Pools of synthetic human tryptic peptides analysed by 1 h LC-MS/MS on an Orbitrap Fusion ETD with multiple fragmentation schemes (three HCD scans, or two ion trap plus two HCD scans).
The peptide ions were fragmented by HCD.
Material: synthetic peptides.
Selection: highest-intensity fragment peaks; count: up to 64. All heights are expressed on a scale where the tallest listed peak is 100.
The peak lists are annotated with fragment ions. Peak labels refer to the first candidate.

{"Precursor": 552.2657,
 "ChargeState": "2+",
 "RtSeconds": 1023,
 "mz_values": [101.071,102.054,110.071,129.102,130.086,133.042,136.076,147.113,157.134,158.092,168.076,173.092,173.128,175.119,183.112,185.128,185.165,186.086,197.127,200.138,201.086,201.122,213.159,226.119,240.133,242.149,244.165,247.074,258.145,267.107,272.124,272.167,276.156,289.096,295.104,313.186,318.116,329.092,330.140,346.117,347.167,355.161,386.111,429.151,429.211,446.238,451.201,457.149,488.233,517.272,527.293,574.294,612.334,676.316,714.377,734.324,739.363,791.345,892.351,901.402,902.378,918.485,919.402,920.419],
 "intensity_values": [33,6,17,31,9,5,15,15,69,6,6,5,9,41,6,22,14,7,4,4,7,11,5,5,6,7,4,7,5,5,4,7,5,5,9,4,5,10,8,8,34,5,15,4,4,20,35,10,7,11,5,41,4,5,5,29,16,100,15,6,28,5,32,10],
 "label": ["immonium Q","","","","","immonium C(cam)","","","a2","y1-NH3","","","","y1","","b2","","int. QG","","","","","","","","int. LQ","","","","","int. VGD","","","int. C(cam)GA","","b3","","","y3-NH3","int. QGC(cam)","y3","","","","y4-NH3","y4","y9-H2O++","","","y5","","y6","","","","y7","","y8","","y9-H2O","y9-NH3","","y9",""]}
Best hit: ALQGC(cam)GAVGDR
Probability: 99%
Competing matches: nothing close
Modifications: carbamidomethylation on C5
Monoisotopic mass: 1102.5189 Da
Precursor error: -1.9 ppm
Residues the ladder does not order: A1-L2, G9-D10